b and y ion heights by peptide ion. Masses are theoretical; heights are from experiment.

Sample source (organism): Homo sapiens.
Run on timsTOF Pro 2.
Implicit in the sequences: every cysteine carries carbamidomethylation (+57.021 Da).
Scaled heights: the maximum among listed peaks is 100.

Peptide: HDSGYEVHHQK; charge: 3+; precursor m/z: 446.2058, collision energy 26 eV
(397.15,26) "b4"
(412.23,37) "y3"
(531.72,61) "b9^2"
(549.29,12) "y4"
(560.21,46) "b5"
(595.75,89) "b10^2"
(648.36,100) "y5"
(689.25,36) "b6"
(777.40,38) "y6"
(788.32,38) "b7"

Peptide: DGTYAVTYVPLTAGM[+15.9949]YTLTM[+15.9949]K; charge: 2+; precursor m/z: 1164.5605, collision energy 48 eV
(274.10,83) "b3"
(508.20,100) "b5"
(607.27,15) "b6"
(708.32,35) "b7"
(871.38,18) "b8"
(970.45,14) "b9"
(1148.53,79) "y10"
(1261.62,49) "y11"
(1281.64,37) "b12"
(1358.67,86) "y12"
(1457.74,30) "y13"

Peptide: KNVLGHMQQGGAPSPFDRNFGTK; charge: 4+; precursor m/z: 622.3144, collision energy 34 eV
(305.18,33) "y3"
(325.19,22) "b6^2"
(390.71,58) "b7^2"
(492.75,48) "y8^2"
(512.32,25) "b5"
(518.77,100) "b9^2"
(541.27,81) "y9^2"
(547.28,20) "b10^2"
(575.79,40) "b11^2"
(584.79,52) "y10^2"
(611.31,34) "b12^2"
(633.32,26) "y11^2"
(649.38,36) "b6"
(722.39,39) "y6"
(725.86,26) "y14^2"
(837.42,33) "y7"
(984.49,11) "y8"
(1036.54,13) "b9"
(1081.54,47) "y9"
(1150.58,12) "b11"
(1168.57,15) "y10"
(1221.62,37) "b12"
(1265.63,41) "y11"
(1318.67,10) "b13"

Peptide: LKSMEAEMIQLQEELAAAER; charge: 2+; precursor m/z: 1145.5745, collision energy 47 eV
(304.16,42) "y2"
(446.24,23) "y4"
(517.27,36) "y5"
(589.30,43) "b5"
(630.36,69) "y6"
(660.34,10) "b6"
(759.40,25) "y7"
(920.42,25) "b8"
(1016.50,27) "y9"
(1033.51,39) "b9"
(1129.58,100) "y10"
(1161.56,10) "b10"
(1257.64,48) "y11"
(1370.73,22) "y12"
(1531.75,11) "b13"
(1660.79,10) "b14"

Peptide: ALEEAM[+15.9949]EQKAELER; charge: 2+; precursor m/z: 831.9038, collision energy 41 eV
(304.16,49) "y2"
(314.17,57) "b3"
(417.25,44) "y3"
(443.21,88) "b4"
(514.25,62) "b5"
(546.29,62) "y4"
(617.33,77) "y5"
(661.29,49) "b6"
(745.42,26) "y6"
(790.33,60) "b7"
(873.48,15) "y7"
(1002.52,65) "y8"
(1149.56,12) "y9"
(1220.59,30) "y10"
(1246.56,35) "b11"
(1349.64,100) "y11"
(1359.65,12) "b12"
(1478.68,12) "y12"
(1488.69,70) "b13"

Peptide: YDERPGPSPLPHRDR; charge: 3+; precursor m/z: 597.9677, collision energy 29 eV
(445.75,81) "y7^2"
(451.70,81) "b8^2"
(564.24,33) "b4"
(566.30,100) "y10^2"
(614.83,72) "y11^2"
(680.36,60) "y5"
(718.32,30) "b6"
(793.44,33) "y6"
(809.39,36) "b14^2"

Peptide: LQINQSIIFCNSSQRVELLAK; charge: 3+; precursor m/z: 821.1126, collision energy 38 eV
(242.15,22) "b2"
(444.32,12) "y4"
(622.85,49) "y11^2"
(776.40,63) "y13^2"
(832.94,26) "y14^2"
(889.49,100) "y15^2"
(933.00,44) "y16^2"
(956.59,13) "y8"
(997.03,37) "y17^2"
(1054.05,48) "y18^2"
(1110.59,61) "y19^2"
(1244.70,15) "y11"

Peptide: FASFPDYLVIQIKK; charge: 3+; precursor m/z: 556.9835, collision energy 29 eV
(219.11,46) "b2"
(275.21,29) "y2"
(388.29,21) "y3"
(502.83,50) "y8^2"
(516.35,49) "y4"
(560.34,22) "y9^2"
(608.87,100) "y10^2"
(629.43,23) "y5"
(682.40,50) "y11^2"
(728.50,50) "y6"
(841.59,36) "y7"
(1004.65,19) "y8"
(1119.68,37) "y9"
(1216.73,12) "y10"

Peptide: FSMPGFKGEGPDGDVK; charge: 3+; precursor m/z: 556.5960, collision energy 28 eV
(235.11,41) "b2"
(246.18,16) "y2"
(361.21,5) "y3"
(398.20,12) "b7^2"
(418.23,25) "y4"
(520.22,34) "b5"
(533.26,5) "y5"
(574.78,10) "y11^2"
(603.29,41) "y12^2"
(630.31,10) "y6"
(651.82,100) "y13^2"
(687.33,25) "y7"
(717.34,20) "y14^2"
(760.86,36) "y15^2"
(761.34,25) "b15^2"
(816.37,5) "y8"
(873.39,32) "y9"
(1001.49,17) "y10"
(1148.56,5) "y11"
(1205.58,12) "y12"
(1302.63,29) "y13"

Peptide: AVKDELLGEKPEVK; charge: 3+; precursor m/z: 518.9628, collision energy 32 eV
(246.18,84) "y2"
(393.72,51) "y7^2"
(414.23,23) "b4"
(472.28,67) "y4"
(506.81,50) "y9^2"
(543.28,9) "b5"
(571.33,61) "y10^2"
(600.37,100) "y5"
(656.36,78) "b6"
(786.44,45) "y7"
(899.52,25) "y8"

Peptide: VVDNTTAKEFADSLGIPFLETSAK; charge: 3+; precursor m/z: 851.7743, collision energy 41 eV
(314.17,29) "b3"
(406.23,46) "y4"
(446.74,65) "y8^2"
(479.75,13) "b9^2"
(529.26,12) "b5"
(535.27,12) "y5"
(553.28,40) "b10^2"
(588.34,16) "y11^2"
(648.36,60) "y6"
(689.83,27) "b13^2"
(701.35,26) "b7"
(746.37,39) "b14^2"
(774.88,12) "b15^2"
(795.42,8) "y7"
(829.44,13) "b8"
(892.48,100) "y8"
(953.48,8) "b18^2"
(958.48,20) "b9"
(1005.56,15) "y9"
(1013.03,9) "y19^2"
(1062.58,18) "y10"
(1063.55,19) "y20^2"
(1120.58,28) "y21^2"
(1175.67,25) "y11"
(1178.09,51) "y22^2"
(1227.62,26) "y23^2"
(1262.70,13) "y12"
(1291.62,6) "b12"
(1377.73,13) "y13"
(1378.65,6) "b13"
(1491.73,22) "b14"
(1661.84,6) "b16"

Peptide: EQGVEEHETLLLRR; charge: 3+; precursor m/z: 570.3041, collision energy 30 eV
(331.22,34) "y2"
(386.26,22) "y6^2"
(450.78,15) "y7^2"
(519.31,75) "y8^2"
(557.39,33) "y4"
(583.84,72) "y9^2"
(648.36,74) "y10^2"
(670.47,6) "y5"
(697.89,46) "y11^2"
(726.40,100) "y12^2"
(771.52,26) "y6"
(1037.62,6) "y8"
(1295.71,15) "y10"

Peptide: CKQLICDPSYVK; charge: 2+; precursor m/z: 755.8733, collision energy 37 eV
(246.18,33) "y2"
(289.13,45) "b2"
(417.19,19) "b3"
(496.28,20) "y4"
(530.28,58) "b4"
(593.33,100) "y5"
(643.36,56) "b5"
(708.36,12) "y6"
(803.39,11) "b6"
(868.39,31) "y7"
(918.42,35) "b7"
(981.47,55) "y8"
(1094.56,40) "y9"
(1102.50,19) "b9"
(1222.61,53) "y10"
(1265.57,59) "b10"

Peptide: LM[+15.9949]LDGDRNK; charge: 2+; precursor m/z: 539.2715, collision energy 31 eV
(261.13,64) "b2"
(261.16,27) "y2"
(417.26,21) "y3"
(532.28,75) "y4"
(589.31,100) "y5"
(661.29,30) "b6"
(704.33,89) "y6"
(817.42,34) "y7"
(964.45,10) "y8"